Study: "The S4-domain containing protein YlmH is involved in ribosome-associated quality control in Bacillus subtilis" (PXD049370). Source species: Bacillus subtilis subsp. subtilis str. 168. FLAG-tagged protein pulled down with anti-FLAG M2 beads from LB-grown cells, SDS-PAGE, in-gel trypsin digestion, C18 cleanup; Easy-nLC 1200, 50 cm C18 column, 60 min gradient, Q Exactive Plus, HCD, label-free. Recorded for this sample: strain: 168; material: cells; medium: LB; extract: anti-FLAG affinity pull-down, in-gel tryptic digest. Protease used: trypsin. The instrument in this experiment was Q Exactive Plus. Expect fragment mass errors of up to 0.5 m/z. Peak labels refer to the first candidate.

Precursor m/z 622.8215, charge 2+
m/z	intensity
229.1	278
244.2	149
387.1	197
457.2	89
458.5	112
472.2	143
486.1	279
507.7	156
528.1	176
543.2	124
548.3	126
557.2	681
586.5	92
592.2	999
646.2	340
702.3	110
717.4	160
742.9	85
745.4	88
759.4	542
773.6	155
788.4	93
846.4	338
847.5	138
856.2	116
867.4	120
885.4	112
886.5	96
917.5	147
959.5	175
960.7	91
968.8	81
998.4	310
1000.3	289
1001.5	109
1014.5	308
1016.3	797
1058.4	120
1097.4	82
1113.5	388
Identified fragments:
y2+	244.2
y7+	745.4
y8+	846.4
y9+	959.5
y10+	1058.4
b10+	1001.5
y4+ or a5+	472.2
y8+ 13C	847.5
Best hit: GQ(deam)VLTEGSIDPK
Certainty: high, 90%
Could also be: none
Mods: deamidation on Q2
Formula: C53H89N13O21
Precursor error: -0.9 ppm
Matched intensity: 14%
From protein: DNA-directed RNA polymerase subunit beta' (rpoC, P37871)
Neutral mass: 1243.628 Da
Order not fixed by the main ion series: G1-Q2, E6-D10, P11-K12